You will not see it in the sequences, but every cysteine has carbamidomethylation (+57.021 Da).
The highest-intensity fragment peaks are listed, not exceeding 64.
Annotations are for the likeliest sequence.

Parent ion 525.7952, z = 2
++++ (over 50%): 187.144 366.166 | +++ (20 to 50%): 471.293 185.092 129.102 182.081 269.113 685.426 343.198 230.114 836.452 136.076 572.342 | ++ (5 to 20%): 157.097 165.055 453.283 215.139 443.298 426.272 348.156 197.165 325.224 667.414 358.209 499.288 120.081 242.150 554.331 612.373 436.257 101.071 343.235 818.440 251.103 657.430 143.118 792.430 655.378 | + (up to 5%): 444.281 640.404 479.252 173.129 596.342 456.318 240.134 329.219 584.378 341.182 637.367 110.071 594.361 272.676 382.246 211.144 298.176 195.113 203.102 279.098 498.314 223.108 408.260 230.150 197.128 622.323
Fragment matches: 182.081 -> y1 +Y, 269.113 -> y2 +S, 366.166 -> y3 +P, 479.252 -> y4 +L, 836.452 -> y7 +KTQ, 215.139 -> b2 +TI, 343.235 -> b3 +K, 444.281 -> b4 +T, 572.342 -> b5 +Q, 685.426 -> b6 +L, 251.103 -> y2-18, 348.156 -> y3-18, 818.440 -> y7-18, 197.128 -> b2-18, 325.224 -> b3-18, 426.272 -> b4-18, 554.331 -> b5-18, 667.414 -> b6-18, 187.144 -> a2, 657.430 -> a6, 157.097 -> int(PS-28), 185.092 -> int(PS), 211.144 -> int(LP), 230.114 -> int(TQ), 230.150 -> int(KT), 242.150 -> int(QL), 298.176 -> int(LPS), 343.198 -> int(TQL), 358.209 -> int(KTQ), 471.293 -> int(IKTQ), 101.071 -> imm(Q), 136.076 -> imm(Y)
Sequences that fit:
  TIKTQLPSY: 99%
Modifications: none; Elemental formula: C48H79N11O15; Precursor mass error: +0.1 ppm; Explained intensity: 76%; Neutral mass: 1049.576 Da; Residues whose order the peaks leave open: T1-I2

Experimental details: Origin (species): Caenorhabditis elegans. Recorded for this sample: strain: syp-4::ha(ie29); gfp::cosa-1(meIs8); genotype: HA-tagged SYP-4, GFP-tagged COSA-1; material: meiotic nuclei from germline; time: young adult (48 hours after L1); medium: peptone-enriched nematode growth medium with E. coli OP50; treatment: bait: anti-HA antibody (SYP-4::HA); extract: anti-HA immunoprecipitation, in-gel digestion. The proteins underwent chymotrypsin digestion.